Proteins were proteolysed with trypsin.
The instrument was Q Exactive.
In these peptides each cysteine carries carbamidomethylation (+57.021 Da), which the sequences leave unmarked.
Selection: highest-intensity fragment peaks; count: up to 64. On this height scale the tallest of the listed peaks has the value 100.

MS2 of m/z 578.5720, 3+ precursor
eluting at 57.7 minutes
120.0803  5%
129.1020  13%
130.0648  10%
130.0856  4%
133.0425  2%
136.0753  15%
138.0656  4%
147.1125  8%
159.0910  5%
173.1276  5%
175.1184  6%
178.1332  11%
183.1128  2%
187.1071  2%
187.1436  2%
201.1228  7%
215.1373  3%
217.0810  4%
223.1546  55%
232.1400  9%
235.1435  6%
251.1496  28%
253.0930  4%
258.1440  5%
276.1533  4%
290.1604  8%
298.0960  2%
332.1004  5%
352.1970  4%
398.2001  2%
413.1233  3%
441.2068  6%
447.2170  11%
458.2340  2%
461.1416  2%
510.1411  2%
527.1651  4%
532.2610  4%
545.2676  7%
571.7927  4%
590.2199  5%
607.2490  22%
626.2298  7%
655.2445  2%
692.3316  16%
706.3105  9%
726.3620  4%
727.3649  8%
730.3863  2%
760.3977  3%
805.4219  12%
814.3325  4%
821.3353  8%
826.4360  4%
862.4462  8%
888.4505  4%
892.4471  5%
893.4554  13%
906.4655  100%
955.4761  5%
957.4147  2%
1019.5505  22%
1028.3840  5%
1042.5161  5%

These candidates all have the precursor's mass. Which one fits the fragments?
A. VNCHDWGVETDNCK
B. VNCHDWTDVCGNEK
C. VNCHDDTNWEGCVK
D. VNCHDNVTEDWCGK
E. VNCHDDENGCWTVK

It's B: VNCHDWTDVCGNEK. The number of matched b and y ions is 2 for A, 8 for B, 2 for C, 2 for D and 2 for E.

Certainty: very strong
Matched peaks: y1-H2O at 129.1020, y2-NH3²⁺ at 130.0648, y1-NH3 at 130.0856, Imm-C(cam) at 133.0425, y1 at 147.1125, Imm-W at 159.0910, y2-H2O at 258.1440, y2 at 276.1533, y4 at 447.2170, y5-NH3 at 590.2199, y5 at 607.2490, b5 at 626.2298, y6 at 706.3105, y7 at 821.3353, b8 at 1028.3840